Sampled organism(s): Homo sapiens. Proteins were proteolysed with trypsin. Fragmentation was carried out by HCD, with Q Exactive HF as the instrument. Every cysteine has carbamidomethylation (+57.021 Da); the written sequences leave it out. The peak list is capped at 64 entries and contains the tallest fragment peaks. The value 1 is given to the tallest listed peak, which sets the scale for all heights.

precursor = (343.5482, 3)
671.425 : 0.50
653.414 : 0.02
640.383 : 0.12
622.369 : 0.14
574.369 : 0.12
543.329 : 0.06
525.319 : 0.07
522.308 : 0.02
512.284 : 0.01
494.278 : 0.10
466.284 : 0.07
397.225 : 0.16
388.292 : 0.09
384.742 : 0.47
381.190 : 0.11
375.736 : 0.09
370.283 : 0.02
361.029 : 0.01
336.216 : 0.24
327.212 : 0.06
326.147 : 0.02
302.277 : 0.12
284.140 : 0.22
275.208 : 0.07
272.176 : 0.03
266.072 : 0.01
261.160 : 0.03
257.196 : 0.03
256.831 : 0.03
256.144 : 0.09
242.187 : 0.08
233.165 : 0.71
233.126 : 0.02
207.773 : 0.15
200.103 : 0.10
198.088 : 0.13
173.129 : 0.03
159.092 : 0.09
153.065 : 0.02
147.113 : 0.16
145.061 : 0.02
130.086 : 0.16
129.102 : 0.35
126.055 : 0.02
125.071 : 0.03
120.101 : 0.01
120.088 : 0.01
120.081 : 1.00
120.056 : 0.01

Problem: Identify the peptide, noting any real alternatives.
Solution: FIPPWLKK
Estimated confidence: 99%

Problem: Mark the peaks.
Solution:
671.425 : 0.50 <y5+>
653.414 : 0.02 <?>
640.383 : 0.12 <?>
622.369 : 0.14 <internal PPWLK>
574.369 : 0.12 <y4+>
543.329 : 0.06 <?>
525.319 : 0.07 <internal PWLK>
522.308 : 0.02 <?>
512.284 : 0.01 <?>
494.278 : 0.10 <internal IPPW>
466.284 : 0.07 <?>
397.225 : 0.16 <internal PWL>
388.292 : 0.09 <y3+>
384.742 : 0.47 <y6++>
381.190 : 0.11 <internal PPW>
375.736 : 0.09 <?>
370.283 : 0.02 <y3-H2O+>
361.029 : 0.01 <?>
336.216 : 0.24 <y5++>
327.212 : 0.06 <?>
326.147 : 0.02 <?>
302.277 : 0.12 <?>
284.140 : 0.22 <internal PW>
275.208 : 0.07 <y2+>
272.176 : 0.03 <?>
266.072 : 0.01 <?>
261.160 : 0.03 <b2+>
257.196 : 0.03 <y2-H2O+>
256.831 : 0.03 <y6+++>
256.144 : 0.09 <internal PW-CO>
242.187 : 0.08 <internal LK>
233.165 : 0.71 <a2+>
233.126 : 0.02 <?>
207.773 : 0.15 <?>
200.103 : 0.10 <?>
198.088 : 0.13 <?>
173.129 : 0.03 <?>
159.092 : 0.09 <immonium W>
153.065 : 0.02 <?>
147.113 : 0.16 <y1+>
145.061 : 0.02 <?>
130.086 : 0.16 <y1-NH3+>
129.102 : 0.35 <y1-H2O+>
126.055 : 0.02 <?>
125.071 : 0.03 <?>
120.101 : 0.01 <?>
120.088 : 0.01 <?>
120.081 : 1.00 <immonium F>
120.056 : 0.01 <?>